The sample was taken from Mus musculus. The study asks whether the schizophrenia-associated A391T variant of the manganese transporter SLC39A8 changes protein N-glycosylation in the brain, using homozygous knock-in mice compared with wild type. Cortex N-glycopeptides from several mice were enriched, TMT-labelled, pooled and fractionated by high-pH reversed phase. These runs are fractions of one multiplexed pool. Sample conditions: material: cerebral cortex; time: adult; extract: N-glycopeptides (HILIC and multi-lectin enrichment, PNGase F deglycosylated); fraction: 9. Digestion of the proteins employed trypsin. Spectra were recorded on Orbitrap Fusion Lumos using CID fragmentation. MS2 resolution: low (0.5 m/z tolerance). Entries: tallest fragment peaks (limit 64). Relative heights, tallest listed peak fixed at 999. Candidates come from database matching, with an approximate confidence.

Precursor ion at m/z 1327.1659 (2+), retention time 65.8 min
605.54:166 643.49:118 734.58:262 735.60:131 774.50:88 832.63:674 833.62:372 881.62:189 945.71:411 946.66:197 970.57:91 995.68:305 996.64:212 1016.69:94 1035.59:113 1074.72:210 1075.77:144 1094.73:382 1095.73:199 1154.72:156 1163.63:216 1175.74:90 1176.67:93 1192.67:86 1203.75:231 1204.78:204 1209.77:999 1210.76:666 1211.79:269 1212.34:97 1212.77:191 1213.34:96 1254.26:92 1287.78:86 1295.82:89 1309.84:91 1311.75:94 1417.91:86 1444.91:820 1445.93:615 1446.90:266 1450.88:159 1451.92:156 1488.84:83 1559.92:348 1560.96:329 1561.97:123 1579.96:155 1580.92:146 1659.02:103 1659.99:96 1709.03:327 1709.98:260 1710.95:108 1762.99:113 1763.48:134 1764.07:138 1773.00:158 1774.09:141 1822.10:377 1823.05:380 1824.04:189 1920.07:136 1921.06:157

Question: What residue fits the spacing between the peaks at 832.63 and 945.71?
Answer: Peak-to-peak difference 113.08; matches leucine or isoleucine (L/I), residue mass 113.08.

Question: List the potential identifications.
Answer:
#1 (tmt)-VFEEFNVDLQEELPSLWSSR: 99%

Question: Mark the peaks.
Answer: 832.63: y7; 945.71: y8; 1074.72: y9; 1203.75: y10; 1444.91: y12; 1559.92: y13; 1659.02: y14; 1773.00: y15; 1920.07: y16; 605.54: b3; 734.58: b4; 881.62: b5; 995.68: b6; 1094.73: b7; 1209.77: b8; 1450.88: b10; 1579.96: b11; 1709.03: b12; 1822.10: b13; 1192.67: b8-NH3; 833.62: y7+i; 946.66: y8+i; 996.64: b6+i; 1075.77: y9+i; 1095.73: b7+i; 1204.78: y10+i; 1210.76: b8+i; 1445.93: y12+i; 1451.92: b10+i; 1560.96: y13+i; 1580.92: b11+i; 1659.99: y14+i; 1709.98: b12+i; 1774.09: y15+i; 1823.05: b13+i; 1921.06: y16+i

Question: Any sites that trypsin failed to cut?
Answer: Zero.